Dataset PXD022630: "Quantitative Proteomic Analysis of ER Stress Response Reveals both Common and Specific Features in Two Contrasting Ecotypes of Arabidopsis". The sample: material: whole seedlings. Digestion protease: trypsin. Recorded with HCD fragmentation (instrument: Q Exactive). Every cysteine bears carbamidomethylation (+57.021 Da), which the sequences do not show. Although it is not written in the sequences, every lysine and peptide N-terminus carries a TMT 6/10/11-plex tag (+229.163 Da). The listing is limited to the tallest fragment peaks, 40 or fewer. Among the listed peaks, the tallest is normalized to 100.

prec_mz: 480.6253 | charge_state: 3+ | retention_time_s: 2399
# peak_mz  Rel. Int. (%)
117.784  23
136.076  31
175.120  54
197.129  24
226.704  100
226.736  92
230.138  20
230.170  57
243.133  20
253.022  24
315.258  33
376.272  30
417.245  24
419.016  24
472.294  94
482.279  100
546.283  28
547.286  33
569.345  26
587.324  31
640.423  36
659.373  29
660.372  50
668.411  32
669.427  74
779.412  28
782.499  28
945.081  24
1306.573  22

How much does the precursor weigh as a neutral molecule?
That works out to 1438.854 Da: (m/z − 1.00728) × 3.

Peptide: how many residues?
Residue count: 10.

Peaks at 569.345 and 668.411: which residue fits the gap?
The interval measures 99.066 and matches valine (V), residue mass 99.068.

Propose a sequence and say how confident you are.
LEPVIIELER, probability 99%

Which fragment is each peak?
175.120: y1
230.170: tag ion
315.258: a1
417.245: y3
472.294: b2
546.283: y4
569.345: b3
640.423: a4
659.373: y5
668.411: b4

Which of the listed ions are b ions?
b2, b3 and b4.